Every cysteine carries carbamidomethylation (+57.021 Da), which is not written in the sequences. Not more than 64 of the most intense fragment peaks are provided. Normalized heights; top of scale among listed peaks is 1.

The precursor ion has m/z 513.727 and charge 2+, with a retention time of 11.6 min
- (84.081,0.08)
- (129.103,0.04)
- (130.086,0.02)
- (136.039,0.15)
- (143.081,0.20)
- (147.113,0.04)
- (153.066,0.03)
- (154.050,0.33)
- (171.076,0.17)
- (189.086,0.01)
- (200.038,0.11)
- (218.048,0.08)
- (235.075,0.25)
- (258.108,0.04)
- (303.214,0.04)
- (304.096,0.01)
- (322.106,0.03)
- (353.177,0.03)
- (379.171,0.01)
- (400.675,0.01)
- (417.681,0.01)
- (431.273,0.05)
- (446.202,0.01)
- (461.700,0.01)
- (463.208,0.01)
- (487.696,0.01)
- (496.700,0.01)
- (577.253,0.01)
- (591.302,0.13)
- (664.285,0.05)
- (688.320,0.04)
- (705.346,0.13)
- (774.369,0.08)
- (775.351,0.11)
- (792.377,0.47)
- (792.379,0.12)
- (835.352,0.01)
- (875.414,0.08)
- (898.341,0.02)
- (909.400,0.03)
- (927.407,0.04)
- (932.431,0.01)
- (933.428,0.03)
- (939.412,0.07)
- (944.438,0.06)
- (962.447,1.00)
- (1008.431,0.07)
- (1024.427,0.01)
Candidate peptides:
1. SM(+15.99)SNCQRK (0.99)
Share of listed intensity explained: 36%; Cleavages seen: 7 of 7; Protein: Partner and localizer of BRCA2 (PALB2, Q86YC2); Residues: 415-422; Neutral mass: 1025.439 Da
Matched peaks:
- (84.081,0.08) imm(K-NH3)
- (129.103,0.04) y1-H2O
- (130.086,0.02) y1-NH3
- (136.039,0.15) ?
- (143.081,0.20) ?
- (147.113,0.04) y1
- (153.066,0.03) ?
- (154.050,0.33) ?
- (171.076,0.17) b2-CH4SO
- (189.086,0.01) ?
- (200.038,0.11) ?
- (218.048,0.08) ?
- (235.075,0.25) b2
- (258.108,0.04) b3-CH4SO
- (303.214,0.04) y2
- (304.096,0.01) b3-H2O
- (322.106,0.03) b3
- (353.177,0.03) y5(2+)
- (379.171,0.01) ?
- (400.675,0.01) ?
- (417.681,0.01) ?
- (431.273,0.05) y3
- (446.202,0.01) ?
- (461.700,0.01) y7-NH3(2+)
- (463.208,0.01) ?
- (487.696,0.01) ?
- (496.700,0.01) ?
- (577.253,0.01) ?
- (591.302,0.13) y4
- (664.285,0.05) ?
- (688.320,0.04) y5-NH3
- (705.346,0.13) y5
- (774.369,0.08) y6-H2O
- (775.351,0.11) y6-NH3
- (792.377,0.47) ?
- (792.379,0.12) y6
- (835.352,0.01) ?
- (875.414,0.08) y7-CH4SO
- (898.341,0.02) ?
- (909.400,0.03) ?
- (927.407,0.04) ?
- (932.431,0.01) ?
- (933.428,0.03) ?
- (939.412,0.07) y7
- (944.438,0.06) ?
- (962.447,1.00) ?
- (1008.431,0.07) ?
- (1024.427,0.01) ?

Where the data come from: The sample was taken from Homo sapiens. The protease used was trypsin. Tandem mass spectra were obtained on Q Exactive by means of HCD fragmentation.